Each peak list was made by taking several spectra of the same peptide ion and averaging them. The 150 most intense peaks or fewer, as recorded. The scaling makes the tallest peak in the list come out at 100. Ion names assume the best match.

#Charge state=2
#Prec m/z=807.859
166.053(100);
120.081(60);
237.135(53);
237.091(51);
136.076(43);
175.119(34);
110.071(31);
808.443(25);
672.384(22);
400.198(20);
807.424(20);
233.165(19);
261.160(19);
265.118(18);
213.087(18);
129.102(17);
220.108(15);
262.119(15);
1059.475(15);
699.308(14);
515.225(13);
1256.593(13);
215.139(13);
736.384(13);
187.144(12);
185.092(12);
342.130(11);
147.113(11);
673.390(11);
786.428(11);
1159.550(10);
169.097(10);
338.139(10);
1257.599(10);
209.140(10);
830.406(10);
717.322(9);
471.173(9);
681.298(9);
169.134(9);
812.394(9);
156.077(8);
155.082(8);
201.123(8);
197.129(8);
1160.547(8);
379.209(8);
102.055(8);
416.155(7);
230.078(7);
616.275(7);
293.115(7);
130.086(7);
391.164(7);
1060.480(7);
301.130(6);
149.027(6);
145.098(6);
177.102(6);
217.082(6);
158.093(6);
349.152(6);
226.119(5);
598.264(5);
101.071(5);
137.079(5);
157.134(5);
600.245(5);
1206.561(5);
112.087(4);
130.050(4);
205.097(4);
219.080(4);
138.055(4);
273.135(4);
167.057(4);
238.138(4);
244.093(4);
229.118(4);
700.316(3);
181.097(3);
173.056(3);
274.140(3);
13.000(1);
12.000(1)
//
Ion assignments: y1 at 166.05, immonium F at 120.08, b2 at 237.14, y2 at 237.09, immonium Y at 136.08, immonium H at 110.07, b3 at 400.20, internal GGF at 262.12, b10 at 1059.48, b6-H2O at 699.31, b4 at 515.23, internal TL at 215.14, internal TL-CO at 187.14, y3 at 338.14, a2 at 209.14, b7 at 830.41, b6 at 717.32, b13-NH3++ at 681.30, b7-H2O at 812.39, internal LN[Deamidated]-CO at 201.12, internal TL-H2O at 197.13, y1-CH4SO at 102.06, internal HYD at 416.16, internal N[Deamidated]GG at 230.08, b5 at 616.28, y4-H2O at 391.16, b10 isotope at 1060.48, internal HY at 301.13, internal GF-CO at 177.10, internal DT at 217.08, b5-H2O at 598.26, immonium Y isotope at 137.08, internal GF at 205.10, y2-H2O at 219.08, internal HY-CO at 273.14, y1 isotope at 167.06, b2 isotope at 238.14, internal LN[Deamidated] at 229.12, b6-H2O isotope at 700.32, internal N[Deamidated]G at 173.06, y3-CH4SO at 274.14
Ranking: {"VHYDTTLN[Deamidated]GGFATAM[Oxidation]": 0.99}
Mods: deamidation on N8 and oxidation on M15; Monoisotopic mass: 1613.7032 Da; Explained intensity: 58%; Bond coverage: 10 of 14; Protein: Carbamoyl phosphate synthase large chain (carB, P00968); Species: Escherichia coli

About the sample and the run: Source organism: Escherichia coli. Fragmentation was done with HCD.